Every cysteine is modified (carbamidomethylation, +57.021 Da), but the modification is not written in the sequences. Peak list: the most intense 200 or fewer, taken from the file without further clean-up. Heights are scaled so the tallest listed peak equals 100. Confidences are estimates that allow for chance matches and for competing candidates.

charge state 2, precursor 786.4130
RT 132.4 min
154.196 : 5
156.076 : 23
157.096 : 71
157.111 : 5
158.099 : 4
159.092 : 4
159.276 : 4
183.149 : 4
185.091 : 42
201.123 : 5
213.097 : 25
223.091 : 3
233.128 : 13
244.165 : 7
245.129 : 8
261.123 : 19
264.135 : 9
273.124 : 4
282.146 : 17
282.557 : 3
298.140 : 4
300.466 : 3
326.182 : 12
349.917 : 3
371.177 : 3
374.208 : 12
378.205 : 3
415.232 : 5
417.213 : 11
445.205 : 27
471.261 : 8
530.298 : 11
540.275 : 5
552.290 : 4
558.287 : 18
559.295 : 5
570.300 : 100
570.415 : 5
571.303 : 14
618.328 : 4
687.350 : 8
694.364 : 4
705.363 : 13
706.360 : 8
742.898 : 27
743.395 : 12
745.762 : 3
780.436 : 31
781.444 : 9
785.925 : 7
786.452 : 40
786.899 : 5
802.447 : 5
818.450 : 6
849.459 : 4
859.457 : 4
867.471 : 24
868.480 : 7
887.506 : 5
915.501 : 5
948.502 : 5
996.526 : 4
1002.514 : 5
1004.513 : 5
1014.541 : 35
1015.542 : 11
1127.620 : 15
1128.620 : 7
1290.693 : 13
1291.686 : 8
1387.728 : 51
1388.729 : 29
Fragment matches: 156.076 (y1), 157.096 (a2), 158.099 (a2 13C), 185.091 (b2), 213.097 (y2), 233.128 (int PY-CO), 245.129 (int PF), 261.123 (int PY), 264.135 (b3-H2O), 282.146 (b3), 326.182 (y3), 374.208 (int PYI), 415.232 (int PFLG), 417.213 (a4), 445.205 (b4), 471.261 (int PPYI), 530.298 (a5), 540.275 (b5-H2O), 558.287 (b5), 559.295 (b5 13C), 570.300 (y5), 571.303 (y5 13C), 618.328 (int PPYIF), 687.350 (b6-H2O), 694.364 (y12^2+), 705.363 (b6), 706.360 (b6 13C), 742.898 (y13^2+), 743.395 (y13^2+ 13C), 780.436 (y7), 781.444 (y7 13C), 849.459 (y8-H2O), 867.471 (y8), 868.480 (y8 13C), 996.526 (y9-H2O), 1002.514 (b9), 1014.541 (y9), 1015.542 (y9 13C), 1127.620 (y10), 1128.620 (y10 13C), 1290.693 (y11), 1291.686 (y11 13C), 1387.728 (y12), 1388.729 (y12 13C)
Call: SPPYIFSPIPFLGH
Estimated confidence: 99%
Lower-ranked matches: none in contention
Modified residues: none; Theoretical neutral mass: 1570.8184 Da; Error: -4.4 ppm; Explained intensity: 83%; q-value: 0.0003; Neutral mass: 1570.811 Da; Termini: one end was not made by the enzyme; Order taken from the database: P8-I9, P10-F11

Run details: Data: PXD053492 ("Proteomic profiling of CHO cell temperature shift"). Organism of origin: Cricetulus griseus. Conditions of this sample: strain: CHO-K1 (monoclonal antibody producing); material: cells; medium: SFM-II; treatment: temperature shift to 31 °C. Enzymatic digestion was performed using trypsin. The instrument in this experiment was Orbitrap Eclipse; ions were fragmented by HCD.